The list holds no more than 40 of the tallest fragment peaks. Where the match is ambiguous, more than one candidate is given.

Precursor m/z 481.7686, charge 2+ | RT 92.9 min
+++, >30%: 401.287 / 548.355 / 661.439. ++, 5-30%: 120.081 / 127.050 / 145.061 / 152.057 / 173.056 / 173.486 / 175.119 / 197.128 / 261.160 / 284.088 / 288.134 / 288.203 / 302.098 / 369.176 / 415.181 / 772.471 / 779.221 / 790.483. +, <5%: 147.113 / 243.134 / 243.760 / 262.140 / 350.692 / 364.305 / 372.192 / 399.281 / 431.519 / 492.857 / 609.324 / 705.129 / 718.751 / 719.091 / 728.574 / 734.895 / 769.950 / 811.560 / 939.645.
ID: GDELFLIR
Match probability: 99%
Other possibilities: -
PTMs: none; Chemical formula: C44H71N11O13; Precursor error: -0.7 ppm; Share of listed intensity explained: 70%; Cleavages seen: 6 of 7; From protein: cGMP-dependent protein kinase (CPKG1, Q695H0); Protein positions: 336-343; Taxon: Chlamydomonas reinhardtii; Order not fixed by the main ion series: G1-D2
Explained peaks:
y(1)	175.119
y(2)	288.203
y(3)	401.287
y(4)	548.355
y(5)	661.439
y(6)	790.483
b(2)	173.056
b(3)	302.098
b(4)	415.181
y(6)-H2O	772.471
b(3)-H2O	284.088
a(2)	145.061
internal-EL	243.134
internal-LF	261.160
immonium F	120.081

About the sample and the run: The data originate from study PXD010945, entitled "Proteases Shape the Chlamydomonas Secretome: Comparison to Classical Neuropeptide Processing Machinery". Sample from Chlamydomonas reinhardtii. Experimental condition: material: soluble secretome of mating gametes; extract: SDS-PAGE gel slice, tryptic digest. Proteolysis was carried out with trypsin. MS instrument: Orbitrap Fusion.